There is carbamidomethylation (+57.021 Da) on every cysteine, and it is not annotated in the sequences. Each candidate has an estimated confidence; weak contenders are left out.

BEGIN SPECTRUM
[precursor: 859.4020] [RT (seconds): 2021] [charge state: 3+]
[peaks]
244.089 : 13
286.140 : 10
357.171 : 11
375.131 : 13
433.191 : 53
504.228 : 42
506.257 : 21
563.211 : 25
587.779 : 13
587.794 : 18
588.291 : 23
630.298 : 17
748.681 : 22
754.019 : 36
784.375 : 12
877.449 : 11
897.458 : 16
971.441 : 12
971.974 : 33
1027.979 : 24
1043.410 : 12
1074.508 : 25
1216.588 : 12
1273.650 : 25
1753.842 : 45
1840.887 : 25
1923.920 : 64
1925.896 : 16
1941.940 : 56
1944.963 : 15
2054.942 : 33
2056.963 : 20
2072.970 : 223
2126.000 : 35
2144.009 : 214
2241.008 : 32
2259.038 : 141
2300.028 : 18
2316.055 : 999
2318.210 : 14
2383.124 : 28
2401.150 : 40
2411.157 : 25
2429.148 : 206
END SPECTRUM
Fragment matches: 433.191 y4 | 504.228 y5 | 244.089 b3 | 357.171 b4 | 784.375 b8 | 897.458 b9 | 506.257 b10++ | 587.794 b11++ | 1273.650 b12 | 1753.842 b17 | 1840.887 b18 | 1941.940 b19 | 2072.970 b20 | 2144.009 b21 | 2259.038 b22 | 2316.055 b23 | 2429.148 b24 | 1923.920 b19-H2O | 2054.942 b20-H2O | 1027.979 b20-H2O++ | 2126.000 b21-H2O | 2241.008 b22-H2O | 2411.157 b24-H2O | 2401.150 a24 | 286.140 internal-DGI | 375.131 internal-MADG | 588.291 b11++ M+1
Possible peptides: {"DAGLKPSDINYVNAHGTSTMADGIE": "high"}
Mods: none
Calculated mass: 2575.1860 Da
Error: -0.7 ppm
Share of listed intensity explained: 88%
Bond coverage: 15 of 24
Source protein: 3-oxoacyl-[acyl-carrier-protein] synthase 2 (CCNA_01750, A0A0H3CA77)
Position in protein: 304-328
Neutral mass: 2575.184 Da
Peptide ends: one end was not made by the enzyme
Order not fixed by the main ion series: D1-G3, K5-D8, N13-T17

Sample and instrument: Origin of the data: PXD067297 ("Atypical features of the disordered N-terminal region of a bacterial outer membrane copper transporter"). Sample source (organism): Caulobacter vibrioides NA1000. The peptides come from proteins digested with trypsin. Analysis was carried out on timsTOF Pro.